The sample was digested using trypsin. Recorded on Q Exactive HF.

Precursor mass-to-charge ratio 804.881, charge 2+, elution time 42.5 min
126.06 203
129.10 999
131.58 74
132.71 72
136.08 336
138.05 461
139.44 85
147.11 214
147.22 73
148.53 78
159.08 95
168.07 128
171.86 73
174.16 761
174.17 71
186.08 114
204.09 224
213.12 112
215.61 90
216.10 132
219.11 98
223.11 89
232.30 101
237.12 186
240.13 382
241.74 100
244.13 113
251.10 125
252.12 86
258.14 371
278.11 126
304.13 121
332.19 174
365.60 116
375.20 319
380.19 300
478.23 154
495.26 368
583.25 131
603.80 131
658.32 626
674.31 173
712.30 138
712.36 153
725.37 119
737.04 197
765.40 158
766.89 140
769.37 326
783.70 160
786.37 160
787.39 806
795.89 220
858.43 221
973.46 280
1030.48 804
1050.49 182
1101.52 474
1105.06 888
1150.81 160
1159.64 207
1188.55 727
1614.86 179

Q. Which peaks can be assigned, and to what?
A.
147.11 → y1 +K
332.19 → y3 +NA
495.26 → y4 +Y
658.32 → y5 +Y
858.43 → y7 +TV
973.46 → y8 +D
1030.48 → y9 +G
1101.52 → y10 +A
1188.55 → y11 +S
258.14 → b3 +VGT
478.23 → y4-NH3
240.13 → b3-H2O
129.10 → a2
216.10 → internal SAG
136.08 → imm(Y)

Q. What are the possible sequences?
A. VGTYSAGDTVYYNAK [near certain]

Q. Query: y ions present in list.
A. y1, y3, y4, y5, y7, y8, y9, y10 and y11.

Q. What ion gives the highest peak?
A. m/z 129.10 is assigned as a2, that is, the first 2 residues (VG), charge 1+, minus CO.